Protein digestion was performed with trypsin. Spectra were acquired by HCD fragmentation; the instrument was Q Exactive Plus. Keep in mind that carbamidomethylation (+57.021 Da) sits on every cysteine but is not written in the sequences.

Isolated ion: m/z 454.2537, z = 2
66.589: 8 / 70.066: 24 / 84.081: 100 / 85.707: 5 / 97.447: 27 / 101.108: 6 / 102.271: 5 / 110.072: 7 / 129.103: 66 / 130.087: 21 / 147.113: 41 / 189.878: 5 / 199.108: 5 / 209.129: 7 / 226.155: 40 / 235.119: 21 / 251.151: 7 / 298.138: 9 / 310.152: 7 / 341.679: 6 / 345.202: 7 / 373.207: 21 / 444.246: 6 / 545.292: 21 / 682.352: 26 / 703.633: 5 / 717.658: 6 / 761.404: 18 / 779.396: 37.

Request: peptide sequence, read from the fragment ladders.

The precursor's neutral mass is 906.493 Da, given m/z 454.2537 and charge 2+.

Starting from water plus a proton (19.018), the y series reads from the C-terminus:
y1 147.113: +128.095 = K
y3 373.207: +226.094 = a gap (could be E + P, in either order)
y4 444.246: +71.039 = A
y5 545.292: +101.046 = T
y6 682.352: +137.060 = H
y7 779.396: +97.044 = P
From the last y ion up to MH+: 128.10 = K

b series from the N-terminal end, starting value H+ (1.007):
b2 226.155: +225.148 = a gap (could be K + P, in either order)
b ion 761.404: +535.249 = an open gap
MH+ minus water minus the last b ion: 128.09 = K

Putting the steps together: KPHTA(226.094 Da)K. This is not a full sequence.

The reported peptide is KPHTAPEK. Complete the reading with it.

226.094 = PE (calculated 226.095)
Peptide mass: 906.492 Da (calculated).

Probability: 0.99
Peak identities:
  147.113 y1
  373.207 y3
  444.246 y4
  545.292 y5
  682.352 y6
  341.679 y6^2+
  779.396 y7
  226.155 b2
  761.404 b7
  129.103 y1-H2O
  130.087 y1-NH3
  209.129 b2-NH3
  345.202 b3-H2O
  101.108 a1
  235.119 int. PH
  298.138 int. APE
  310.152 int. HTA
  70.066 P immonium
  84.081 K-NH3 immonium
  110.072 H immonium